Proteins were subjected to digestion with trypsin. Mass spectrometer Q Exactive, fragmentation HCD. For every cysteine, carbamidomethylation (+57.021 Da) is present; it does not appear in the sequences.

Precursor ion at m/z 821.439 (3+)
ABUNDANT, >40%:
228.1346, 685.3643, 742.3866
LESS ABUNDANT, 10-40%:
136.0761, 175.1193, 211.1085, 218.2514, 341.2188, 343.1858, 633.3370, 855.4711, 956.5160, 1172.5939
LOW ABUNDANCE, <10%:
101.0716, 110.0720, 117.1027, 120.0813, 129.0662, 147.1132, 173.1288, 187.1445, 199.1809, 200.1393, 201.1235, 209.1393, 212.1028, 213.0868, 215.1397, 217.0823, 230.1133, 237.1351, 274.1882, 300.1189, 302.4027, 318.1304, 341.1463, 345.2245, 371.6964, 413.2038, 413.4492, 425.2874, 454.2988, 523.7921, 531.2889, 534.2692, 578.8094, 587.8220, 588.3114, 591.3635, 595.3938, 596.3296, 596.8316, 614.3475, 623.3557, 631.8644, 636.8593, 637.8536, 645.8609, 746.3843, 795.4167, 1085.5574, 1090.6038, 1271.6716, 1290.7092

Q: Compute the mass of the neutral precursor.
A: 2461.295 Da, the result of (m/z minus 1.00728) times 3.

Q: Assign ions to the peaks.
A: {"y8": 742.3866, "y7": 685.3643, "b2": 228.1346, "y9": 855.4711, "y10": 956.5160, "y12": 1172.5939, "y7++": 343.1858, "y1": 175.1193, "b3": 341.2188, "b2-NH3": 211.1085, "y6": 588.3114, "imm. H": 110.0720, "y3": 345.2245, "int(TV)": 201.1235, "int(SET-H2O)": 300.1189, "int(TL-CO)": 187.1445, "int(SET)": 318.1304, "b5": 591.3635, "y11": 1085.5574, "b13-H2O++": 795.4167, "int(SE)": 217.0823, "b8": 1090.6038, "b10++": 645.8609, "int(GPG)": 212.1028, "int(TV-CO)": 173.1288, "y8++": 371.6964, "b9++ M+1": 596.8316, "int(TL)": 215.1397, "b10-H2O++": 636.8593, "int(QT)": 230.1133, "b10": 1290.7092, "imm. Q": 101.0716, "b9++": 596.3296, "y13": 1271.6716, "int(PGGE)": 341.1463, "y5": 531.2889, "y2": 274.1882, "b4": 454.2988, "a2": 200.1393}

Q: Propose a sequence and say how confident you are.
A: VQLLHK(gg)EQTVSETLGPGGEAVR, probability 0.99

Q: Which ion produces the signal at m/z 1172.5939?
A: Identity of m/z 1172.5939: y12 - the last 12 residues (SETLGPGGEAVR), charge 1+.

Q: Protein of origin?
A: Protein FAM83H (FAM83H, Q6ZRV2), residues 706 to 727.

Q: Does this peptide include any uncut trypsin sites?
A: Missed cleavages: none.